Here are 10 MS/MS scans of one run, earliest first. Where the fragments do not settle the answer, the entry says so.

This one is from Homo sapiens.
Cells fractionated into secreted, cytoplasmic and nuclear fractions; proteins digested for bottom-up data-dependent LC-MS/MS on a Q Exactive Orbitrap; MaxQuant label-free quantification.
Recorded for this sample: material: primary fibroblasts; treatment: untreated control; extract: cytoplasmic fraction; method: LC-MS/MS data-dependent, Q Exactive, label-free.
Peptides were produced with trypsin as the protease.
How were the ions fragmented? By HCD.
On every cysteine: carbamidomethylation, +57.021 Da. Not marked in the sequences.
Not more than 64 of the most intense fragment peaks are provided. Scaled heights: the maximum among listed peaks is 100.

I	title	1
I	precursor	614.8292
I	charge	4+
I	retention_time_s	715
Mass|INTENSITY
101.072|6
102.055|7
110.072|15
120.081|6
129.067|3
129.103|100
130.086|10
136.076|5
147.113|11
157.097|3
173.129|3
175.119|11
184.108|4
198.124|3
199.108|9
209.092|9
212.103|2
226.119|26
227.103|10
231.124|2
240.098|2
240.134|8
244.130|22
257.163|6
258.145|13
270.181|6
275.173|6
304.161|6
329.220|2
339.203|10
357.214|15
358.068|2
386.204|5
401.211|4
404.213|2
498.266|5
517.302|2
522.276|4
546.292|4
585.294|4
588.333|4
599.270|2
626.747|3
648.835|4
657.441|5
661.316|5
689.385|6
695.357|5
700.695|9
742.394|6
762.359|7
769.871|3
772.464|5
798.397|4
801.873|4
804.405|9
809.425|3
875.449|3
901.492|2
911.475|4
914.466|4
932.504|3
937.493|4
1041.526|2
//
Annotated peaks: 147.113 is y1, 275.173 is y2, 404.213 is y3, 517.302 is y4, 588.333 is y5, 689.385 is y6, 804.405 is y7, 932.504 is y8, 937.493 is y16^2+, 700.695 is y18^3+, 244.130 is b2, 357.214 is b3, 129.103 is y1-H2O, 130.086 is y1-NH3, 257.163 is y2-H2O, 258.145 is y2-NH3, 386.204 is y3-H2O, 522.276 is y9-NH3^2+, 1041.526 is y18-H2O^2+, 226.119 is b2-H2O, 227.103 is b2-NH3, 339.203 is b3-H2O, 875.449 is b15-H2O^2+, 329.220 is a3, 599.270 is internal PEEKD, 101.072 is imm. Q, 102.055 is imm. E
Ranking:
- DKIPEEKDKALEQKDTALEQK (prob. 99%)
Bonds covered: 11 of 20; Organism: Homo sapiens; Precursor neutral mass: 2455.288 Da

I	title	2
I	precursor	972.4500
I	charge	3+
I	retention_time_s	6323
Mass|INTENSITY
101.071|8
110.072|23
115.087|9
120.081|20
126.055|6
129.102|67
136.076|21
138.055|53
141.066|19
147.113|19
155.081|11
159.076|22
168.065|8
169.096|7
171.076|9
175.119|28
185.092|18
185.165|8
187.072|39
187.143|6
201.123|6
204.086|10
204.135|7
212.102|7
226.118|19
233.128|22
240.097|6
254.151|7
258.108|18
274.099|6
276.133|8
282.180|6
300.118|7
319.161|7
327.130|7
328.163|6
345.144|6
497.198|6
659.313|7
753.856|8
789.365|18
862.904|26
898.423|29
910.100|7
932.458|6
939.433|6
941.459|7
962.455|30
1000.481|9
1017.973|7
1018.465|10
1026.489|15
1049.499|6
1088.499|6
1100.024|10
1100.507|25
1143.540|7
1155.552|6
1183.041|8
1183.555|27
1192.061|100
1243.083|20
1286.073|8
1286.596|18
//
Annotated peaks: 175.119 is y1, 753.856 is y14^2+, 789.365 is y15^2+, 862.904 is y16^2+, 898.423 is y17^2+, 962.455 is y18^2+, 1026.489 is y19^2+, 1100.024 is y20^2+, 1143.540 is y21^2+, 1192.061 is y22^2+, 187.072 is b2, 258.108 is b3, 345.144 is b4, 941.459 is y9-NH3, 1017.973 is y19-NH3^2+, 1183.041 is y22-H2O^2+, 1183.555 is y22-NH3^2+, 240.097 is b3-H2O, 327.130 is b4-H2O, 159.076 is a2, 155.081 is internal GP, 185.092 is internal PS, 201.123 is internal IS, 212.102 is internal GPG, 276.133 is internal FQ, 328.163 is internal QQA, 659.313 is internal PSFQQA, 101.071 is imm. Q, 120.081 is imm. F, 1018.465 is y19-NH3^2+ M+1
Ranking:
- ADASSTPSFQQAFASSCTISSNGPGQRR (prob. 90%)
Bonds covered: 13 of 27; Organism: Homo sapiens; Precursor neutral mass: 2914.328 Da

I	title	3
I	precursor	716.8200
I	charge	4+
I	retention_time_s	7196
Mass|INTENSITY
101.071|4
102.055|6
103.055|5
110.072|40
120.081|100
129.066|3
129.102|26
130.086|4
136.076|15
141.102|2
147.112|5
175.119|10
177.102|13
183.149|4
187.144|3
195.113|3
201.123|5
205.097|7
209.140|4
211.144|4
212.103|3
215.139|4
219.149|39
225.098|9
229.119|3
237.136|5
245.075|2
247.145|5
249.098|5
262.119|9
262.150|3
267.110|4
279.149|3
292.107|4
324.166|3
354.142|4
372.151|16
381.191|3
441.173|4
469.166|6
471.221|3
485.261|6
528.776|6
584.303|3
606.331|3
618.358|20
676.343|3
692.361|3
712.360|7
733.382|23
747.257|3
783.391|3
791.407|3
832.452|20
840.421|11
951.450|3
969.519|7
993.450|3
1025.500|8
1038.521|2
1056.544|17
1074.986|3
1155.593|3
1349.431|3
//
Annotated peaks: 175.119 is y1, 262.150 is y2, 618.358 is y6, 733.382 is y7, 832.452 is y8, 969.519 is y9, 485.261 is y9^2+, 1056.544 is y10, 528.776 is y10^2+, 692.361 is y13^2+, 993.450 is y18^2+, 1074.986 is y19^2+, 247.145 is b2, 1038.521 is y10-H2O, 219.149 is a2, 201.123 is internal IS, 209.140 is internal HV-CO, 225.098 is internal SH, 229.119 is internal DL, 237.136 is internal HV, 245.075 is internal DE, 249.098 is internal EH-H2O, 267.110 is internal EH, 324.166 is internal VSH, 469.166 is internal SDEH, 102.055 is imm. E, 110.072 is imm. H, 120.081 is imm. F, 136.076 is imm. Y
Ranking:
- FVSDEHYDENEDDLVSHVDGSVISR as its M+1 isotope (prob. 85%)
- FVSDEHYDEN[+0.9840]EDDLVSHVDGSVISR (prob. 5%)
The 1 Da shift has two readings: isotope or deamidation.
Bonds covered: 11 of 24; Organism: Homo sapiens; Precursor neutral mass: 2863.251 Da (M+1 peak)

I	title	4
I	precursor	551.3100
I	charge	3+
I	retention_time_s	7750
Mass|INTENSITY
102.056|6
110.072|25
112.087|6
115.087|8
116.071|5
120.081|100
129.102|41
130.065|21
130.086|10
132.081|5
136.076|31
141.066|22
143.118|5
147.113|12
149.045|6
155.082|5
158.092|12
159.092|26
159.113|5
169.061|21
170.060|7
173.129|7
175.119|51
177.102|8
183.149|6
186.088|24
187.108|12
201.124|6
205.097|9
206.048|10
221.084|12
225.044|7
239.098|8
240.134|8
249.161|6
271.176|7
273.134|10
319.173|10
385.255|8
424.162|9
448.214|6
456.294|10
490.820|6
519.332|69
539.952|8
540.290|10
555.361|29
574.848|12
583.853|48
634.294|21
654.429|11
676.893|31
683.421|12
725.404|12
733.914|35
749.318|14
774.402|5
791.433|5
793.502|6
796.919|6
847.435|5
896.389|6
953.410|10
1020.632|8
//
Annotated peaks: 175.119 is y1, 555.361 is y5, 654.429 is y6, 490.820 is y9^2+, 519.332 is y10^2+, 583.853 is y11^2+, 676.893 is y12^2+, 733.914 is y13^2+, 186.088 is b2, 271.176 is y2-NH3, 793.502 is y7-NH3, 1020.632 is y10-NH3, 574.848 is y11-H2O^2+, 725.404 is y13-NH3^2+, 169.061 is b2-NH3, 158.092 is a2, 155.082 is internal PG, 102.056 is imm. E, 112.087 is imm. R-NH3, 159.092 is imm. W
Ranking:
- ANNWEGGIRVPGILR (prob. 90%)
Bonds covered: 8 of 14; Organism: Homo sapiens; Precursor neutral mass: 1650.908 Da
Apparently also in the isolation window: FGFDWESGR (2+), giving 205.097 is b2, 319.173 is y3, 448.214 is y4, 634.294 is y5, 749.318 is y6, 896.389 is y7, 953.410 is y8

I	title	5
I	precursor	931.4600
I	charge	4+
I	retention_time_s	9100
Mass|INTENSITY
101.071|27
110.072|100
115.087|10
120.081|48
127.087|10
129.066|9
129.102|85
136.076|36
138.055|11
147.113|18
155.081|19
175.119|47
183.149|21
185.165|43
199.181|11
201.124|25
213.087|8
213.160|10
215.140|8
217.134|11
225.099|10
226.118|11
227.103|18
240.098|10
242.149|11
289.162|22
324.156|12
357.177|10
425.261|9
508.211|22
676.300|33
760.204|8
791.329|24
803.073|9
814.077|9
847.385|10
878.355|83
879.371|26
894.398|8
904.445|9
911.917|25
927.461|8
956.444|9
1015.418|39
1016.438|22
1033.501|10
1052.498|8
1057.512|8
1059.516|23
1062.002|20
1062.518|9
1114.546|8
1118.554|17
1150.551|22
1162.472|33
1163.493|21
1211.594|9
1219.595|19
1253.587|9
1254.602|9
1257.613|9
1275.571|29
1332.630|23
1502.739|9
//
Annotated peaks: 175.119 is y1, 289.162 is y2, 676.300 is y6, 791.329 is y7, 878.355 is y8, 1015.418 is y9, 508.211 is y9^2+, 1162.472 is y10, 1275.571 is y11, 1114.546 is y20^2+, 1219.595 is y22^2+, 1332.630 is y24^2+, 213.160 is b2, 1059.516 is b10, 1062.002 is b20^2+, 904.445 is y16-NH3^2+, 1062.518 is y19-NH3^2+, 185.165 is a2, 127.087 is internal GP-CO, 155.081 is internal GP, 201.124 is internal IS, 225.099 is internal SH, 227.103 is internal PE, 324.156 is internal PEP, 101.071 is imm. Q, 110.072 is imm. H, 120.081 is imm. F
Ranking:
- VLGPFCGEKAPEPISTQSHSVLILFHSDNSGENR (prob. 90%)
Bonds covered: 13 of 33; Organism: Homo sapiens; Precursor neutral mass: 3721.811 Da

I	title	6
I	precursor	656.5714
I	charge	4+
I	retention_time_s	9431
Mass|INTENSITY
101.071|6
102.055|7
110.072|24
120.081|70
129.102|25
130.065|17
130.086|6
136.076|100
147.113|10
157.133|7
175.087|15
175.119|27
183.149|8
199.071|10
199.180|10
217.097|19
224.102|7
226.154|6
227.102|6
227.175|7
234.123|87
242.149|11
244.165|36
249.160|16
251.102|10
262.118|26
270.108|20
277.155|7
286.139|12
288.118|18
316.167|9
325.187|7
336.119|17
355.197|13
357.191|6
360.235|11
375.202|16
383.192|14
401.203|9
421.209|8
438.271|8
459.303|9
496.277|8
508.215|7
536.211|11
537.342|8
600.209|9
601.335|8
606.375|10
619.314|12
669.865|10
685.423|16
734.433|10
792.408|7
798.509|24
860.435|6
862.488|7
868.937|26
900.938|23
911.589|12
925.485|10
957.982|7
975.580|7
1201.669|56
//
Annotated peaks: 175.119 is y1, 360.235 is y3, 459.303 is y4, 606.375 is y5, 734.433 is y6, 862.488 is y7, 975.580 is y8, 1201.669 is y10, 601.335 is y10^2+, 669.865 is y11^2+, 900.938 is y15^2+, 262.118 is b2, 375.202 is b3, 868.937 is y15-CH4SO^2+, 357.191 is b3-H2O, 234.123 is a2, 227.102 is internal PE, 242.149 is internal LQ, 249.160 is internal YI-CO, 277.155 is internal YI, 286.139 is internal IGD, 336.119 is internal GDY, 101.071 is imm. Q, 102.055 is imm. E, 110.072 is imm. H, 120.081 is imm. F, 136.076 is imm. Y
Ranking:
- NFIGDYIGM[+15.9949]EEHPELQQFVGKR (prob. 99%)
Bonds covered: 12 of 21; Organism: Homo sapiens; Precursor neutral mass: 2622.256 Da

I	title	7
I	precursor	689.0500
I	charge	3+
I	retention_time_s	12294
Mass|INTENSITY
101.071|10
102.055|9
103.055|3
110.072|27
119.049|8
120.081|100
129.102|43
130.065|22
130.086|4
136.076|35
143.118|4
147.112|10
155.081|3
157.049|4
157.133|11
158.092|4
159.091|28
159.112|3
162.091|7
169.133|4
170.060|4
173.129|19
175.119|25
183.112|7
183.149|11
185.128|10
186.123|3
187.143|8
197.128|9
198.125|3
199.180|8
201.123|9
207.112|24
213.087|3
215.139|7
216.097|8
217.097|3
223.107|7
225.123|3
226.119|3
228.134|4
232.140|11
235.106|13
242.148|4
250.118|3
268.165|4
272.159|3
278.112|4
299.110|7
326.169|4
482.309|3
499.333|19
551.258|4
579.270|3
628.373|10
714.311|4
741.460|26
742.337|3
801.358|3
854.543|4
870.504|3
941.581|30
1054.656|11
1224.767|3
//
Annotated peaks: 175.119 is y1, 499.333 is y4, 628.373 is y5, 741.460 is y6, 854.543 is y7, 941.581 is y8, 1054.656 is y9, 1224.767 is y11, 235.106 is b2, 158.092 is y1-NH3, 482.309 is y4-NH3, 217.097 is b2-H2O, 207.112 is a2, 169.133 is internal PV-CO, 173.129 is internal SL-CO, 183.112 is internal SL-H2O, 197.128 is internal PV, 201.123 is internal SL, 216.097 is internal NT, 250.118 is internal YN-CO, 272.159 is internal TGL, 278.112 is internal YN, 326.169 is internal EPV, 102.055 is imm. E, 120.081 is imm. F, 136.076 is imm. Y
Ranking:
- FSLN[+0.9840]YNTGLISILEPVKR (prob. 50%)
- FSLNYN[+0.9840]TGLISILEPVKR (prob. 45%)
Same sequence; the site is what is uncertain.
Organism: Homo sapiens; Precursor neutral mass: 2064.128 Da

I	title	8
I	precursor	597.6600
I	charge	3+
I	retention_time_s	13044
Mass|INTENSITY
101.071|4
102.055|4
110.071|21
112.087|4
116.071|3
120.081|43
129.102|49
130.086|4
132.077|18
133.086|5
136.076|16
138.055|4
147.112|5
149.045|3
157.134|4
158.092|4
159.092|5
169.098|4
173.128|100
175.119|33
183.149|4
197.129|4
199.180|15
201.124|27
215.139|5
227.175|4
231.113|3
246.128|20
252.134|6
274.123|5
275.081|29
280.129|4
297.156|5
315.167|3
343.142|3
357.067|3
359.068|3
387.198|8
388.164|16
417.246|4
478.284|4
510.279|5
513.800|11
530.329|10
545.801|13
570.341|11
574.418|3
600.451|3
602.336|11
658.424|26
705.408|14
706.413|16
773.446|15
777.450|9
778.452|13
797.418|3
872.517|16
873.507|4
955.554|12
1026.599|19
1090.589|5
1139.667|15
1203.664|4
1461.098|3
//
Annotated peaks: 175.119 is y1, 417.246 is y3, 530.329 is y4, 658.424 is y5, 773.446 is y6, 872.517 is y7, 510.279 is y8^2+, 1090.589 is y9, 545.801 is y9^2+, 1203.664 is y10, 602.336 is y10^2+, 201.124 is b2, 315.167 is b3, 158.092 is y1-NH3, 955.554 is y8-CH4SO, 478.284 is y8-CH4SO^2+, 1026.599 is y9-CH4SO, 513.800 is y9-CH4SO^2+, 570.341 is y10-CH4SO^2+, 297.156 is b3-H2O, 173.128 is a2, 388.164 is internal LNC, 102.055 is imm. E, 112.087 is imm. R-NH3
Ranking:
- SLNCIIAM[+15.9949]VDKLIER (prob. 90%)
Bonds covered: 11 of 14; Organism: Homo sapiens; Precursor neutral mass: 1789.958 Da

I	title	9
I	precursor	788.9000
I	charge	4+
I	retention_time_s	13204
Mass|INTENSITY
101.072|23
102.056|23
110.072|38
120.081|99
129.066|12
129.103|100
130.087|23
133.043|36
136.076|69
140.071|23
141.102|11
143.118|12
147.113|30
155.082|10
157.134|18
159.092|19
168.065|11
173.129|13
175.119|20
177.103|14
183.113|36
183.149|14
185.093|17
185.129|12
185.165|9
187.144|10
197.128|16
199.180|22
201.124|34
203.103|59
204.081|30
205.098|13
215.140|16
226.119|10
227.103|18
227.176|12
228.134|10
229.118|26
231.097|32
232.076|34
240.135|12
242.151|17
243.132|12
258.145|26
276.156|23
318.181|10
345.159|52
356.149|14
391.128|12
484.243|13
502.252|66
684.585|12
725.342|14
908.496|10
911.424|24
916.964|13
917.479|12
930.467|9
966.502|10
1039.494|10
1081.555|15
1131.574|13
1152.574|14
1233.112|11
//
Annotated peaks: 147.113 is y1, 276.156 is y2, 203.103 is y3^2+, 502.252 is y4, 916.964 is y15^2+, 1233.112 is y21^2+, 231.097 is b2, 391.128 is b3, 129.103 is y1-H2O, 130.087 is y1-NH3, 258.145 is y2-H2O, 484.243 is y4-H2O, 318.181 is internal LGF, 345.159 is internal CAL, 101.072 is imm. Q, 102.056 is imm. E, 120.081 is imm. F, 133.043 is imm. C(cam), 136.076 is imm. Y
Ranking:
- TECALLGFVTDLKQDYQAVRNEVPEEK (prob. 90%)
Bonds covered: 8 of 26; Organism: Homo sapiens; Precursor neutral mass: 3151.571 Da

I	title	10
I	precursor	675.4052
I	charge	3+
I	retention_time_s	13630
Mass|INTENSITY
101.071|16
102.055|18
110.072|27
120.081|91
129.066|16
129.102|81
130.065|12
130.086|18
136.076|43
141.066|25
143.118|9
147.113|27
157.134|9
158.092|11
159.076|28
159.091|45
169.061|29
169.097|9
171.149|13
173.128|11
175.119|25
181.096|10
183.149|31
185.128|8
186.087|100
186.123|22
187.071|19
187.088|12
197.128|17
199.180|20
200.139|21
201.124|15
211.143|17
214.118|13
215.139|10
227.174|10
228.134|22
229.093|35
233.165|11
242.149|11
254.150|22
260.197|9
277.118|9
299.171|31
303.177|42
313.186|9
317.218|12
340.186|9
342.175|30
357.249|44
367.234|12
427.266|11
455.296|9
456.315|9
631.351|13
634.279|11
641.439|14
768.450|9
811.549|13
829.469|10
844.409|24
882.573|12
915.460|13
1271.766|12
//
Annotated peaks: 147.113 is y1, 260.197 is y2, 357.249 is y3, 456.315 is y4, 641.439 is y6, 811.549 is y8, 882.573 is y9, 1271.766 is y12, 186.087 is b2, 299.171 is b3, 129.102 is y1-H2O, 130.086 is y1-NH3, 169.061 is b2-NH3, 158.092 is a2, 228.134 is internal GLG, 242.149 is internal LAG, 342.175 is internal INN, 102.055 is imm. E, 120.081 is imm. F, 187.088 is b2 M+1
Ranking:
- ANLINNIFELAGLGKVPLK (prob. 99%)
Bonds covered: 10 of 18; Organism: Homo sapiens; Precursor neutral mass: 2023.194 Da